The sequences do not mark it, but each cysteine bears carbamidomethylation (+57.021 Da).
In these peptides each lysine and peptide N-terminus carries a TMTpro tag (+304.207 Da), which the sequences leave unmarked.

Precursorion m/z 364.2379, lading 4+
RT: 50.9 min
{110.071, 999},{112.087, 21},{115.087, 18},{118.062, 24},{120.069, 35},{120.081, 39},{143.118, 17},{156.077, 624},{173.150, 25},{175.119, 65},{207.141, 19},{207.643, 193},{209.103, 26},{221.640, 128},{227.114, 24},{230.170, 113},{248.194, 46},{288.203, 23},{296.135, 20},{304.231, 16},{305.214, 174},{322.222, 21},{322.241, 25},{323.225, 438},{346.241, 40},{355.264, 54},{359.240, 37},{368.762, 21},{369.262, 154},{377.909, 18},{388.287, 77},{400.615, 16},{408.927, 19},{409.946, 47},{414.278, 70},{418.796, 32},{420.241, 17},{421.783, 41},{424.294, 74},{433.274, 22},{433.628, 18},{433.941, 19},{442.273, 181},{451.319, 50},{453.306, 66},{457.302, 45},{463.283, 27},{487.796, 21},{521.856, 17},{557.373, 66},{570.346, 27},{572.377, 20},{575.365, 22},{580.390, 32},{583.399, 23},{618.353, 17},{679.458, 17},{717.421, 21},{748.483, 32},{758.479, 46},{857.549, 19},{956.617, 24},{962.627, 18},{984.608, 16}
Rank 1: KVTQTLR [0.90]
Modified residues: only the fixed ones | Chemical formula: C52[13C]14H118N14[15N]4O17 | Cleavages seen: 4 of 6 | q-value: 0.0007 | Protein: Lateral signaling target protein 2 homolog (ZFYVE28, Q9HCC9) | Residues: 774-780 | Protein's organism: Homo sapiens | Neutral mass: 1452.922 Da | Order taken from the database: T3-T5
Annotation: 305.214 = intact tag, 369.262 = b1(2+), 175.119 = y1, 418.796 = b2(2+), 288.203 = y2, 575.365 = b5-NH3(2+), 717.421 = y6, 112.087 = R-NH3 immonium, 618.353 = y5

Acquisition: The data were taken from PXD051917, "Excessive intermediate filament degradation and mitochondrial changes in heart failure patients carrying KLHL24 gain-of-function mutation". Sampled organism(s): Homo sapiens. Protease used: trypsin. Instrument: Orbitrap Exploris 480 (fragmentation by HCD).